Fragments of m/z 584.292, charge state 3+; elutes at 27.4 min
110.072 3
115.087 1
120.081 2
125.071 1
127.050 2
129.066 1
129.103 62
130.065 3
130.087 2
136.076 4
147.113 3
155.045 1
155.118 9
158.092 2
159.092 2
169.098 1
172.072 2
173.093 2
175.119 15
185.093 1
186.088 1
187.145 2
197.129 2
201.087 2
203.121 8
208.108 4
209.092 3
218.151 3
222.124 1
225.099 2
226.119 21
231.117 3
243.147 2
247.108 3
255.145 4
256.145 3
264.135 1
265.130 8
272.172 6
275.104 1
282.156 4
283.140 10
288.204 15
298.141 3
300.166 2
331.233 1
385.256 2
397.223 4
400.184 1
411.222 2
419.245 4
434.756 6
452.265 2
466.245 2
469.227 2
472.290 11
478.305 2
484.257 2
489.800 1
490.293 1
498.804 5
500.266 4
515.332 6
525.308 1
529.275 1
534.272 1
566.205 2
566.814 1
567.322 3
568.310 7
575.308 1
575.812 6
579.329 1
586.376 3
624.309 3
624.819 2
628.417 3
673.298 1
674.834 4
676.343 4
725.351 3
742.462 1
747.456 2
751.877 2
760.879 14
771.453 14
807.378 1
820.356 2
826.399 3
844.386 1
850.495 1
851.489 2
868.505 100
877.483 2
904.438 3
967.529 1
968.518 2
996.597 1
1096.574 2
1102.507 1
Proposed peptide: VMATTGGTNLRDDIMR, probability 0.90
Mods: none
Calculated monoisotopic mass: 1749.8502 Da
Explained intensity: 12%
Bond coverage: 7 of 15
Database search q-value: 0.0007
Order not fixed by the main ion series: A3-T4, G6-D12, I14-M15
What each peak is: 158.09: y1-17, 175.12: y1, 203.12: a2, 231.12: b2, 419.25: y3, 534.27: y4, 624.31: y11(2+), 674.83: y12(2+), 751.88: y14-18(2+), 760.88: y14(2+), 826.40: y15(2+)

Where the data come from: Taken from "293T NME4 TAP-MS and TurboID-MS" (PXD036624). Species sampled: Homo sapiens. Experimental condition: strain: HEK293T; material: cells; treatment: bait: NME4. Proteolysis was carried out with trypsin. Instrument: Q Exactive HF, HCD.